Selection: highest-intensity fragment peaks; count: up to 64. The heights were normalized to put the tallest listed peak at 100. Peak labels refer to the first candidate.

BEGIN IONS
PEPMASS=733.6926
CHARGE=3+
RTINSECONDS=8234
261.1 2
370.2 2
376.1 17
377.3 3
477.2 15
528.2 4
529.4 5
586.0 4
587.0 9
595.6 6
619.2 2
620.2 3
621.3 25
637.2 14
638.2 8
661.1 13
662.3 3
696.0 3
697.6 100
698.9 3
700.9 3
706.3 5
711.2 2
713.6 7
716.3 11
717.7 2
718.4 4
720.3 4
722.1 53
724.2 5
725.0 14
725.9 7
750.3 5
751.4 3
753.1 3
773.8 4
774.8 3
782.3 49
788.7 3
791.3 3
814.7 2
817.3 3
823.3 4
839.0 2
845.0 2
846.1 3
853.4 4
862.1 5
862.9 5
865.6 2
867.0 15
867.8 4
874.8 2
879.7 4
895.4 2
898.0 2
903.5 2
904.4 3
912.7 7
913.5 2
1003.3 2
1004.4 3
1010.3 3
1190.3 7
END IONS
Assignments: y1 = 376.1, y1 13C = 377.3, y2 = 477.2, y3-H2O = 619.2, y3-NH3 = 620.2, y3 = 637.2, b9++ = 661.1, b10-H2O++ = 716.3, b10++ = 725.0, y4 = 750.3, b11++ = 782.3, b6 = 1003.3, y6 = 1010.3
Candidate peptides:
1) [TMT6plex]-DTFC[Carbamidomethyl]SYSVMELC[Carbamidomethyl]TK[TMT6plex] (0.90)
Modifications: a TMT 6/10/11-plex tag on the N-terminus, carbamidomethylation on C4, carbamidomethylation on C12 and a TMT 6/10/11-plex tag on K14; Elemental formula: C89[13C]8H153N19[15N]2O30S3; Calculated mass: 2198.0463 Da; Intensity explained: 29%; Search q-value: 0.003; Observed mass: 2198.056 Da

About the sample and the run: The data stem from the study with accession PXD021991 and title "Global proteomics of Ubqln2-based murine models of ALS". Organisms in this study: Homo sapiens and Mus musculus. Experimental condition: material: hippocampus; tmt channels: Ubqln2 knockout and wild type littermates mixed; method: TMT10-plex SPS-MS3, Orbitrap Fusion; fraction: 8. Enzyme used for proteolysis: trypsin. Ions fragmented via CID. Fragment tolerance: 0.5 m/z.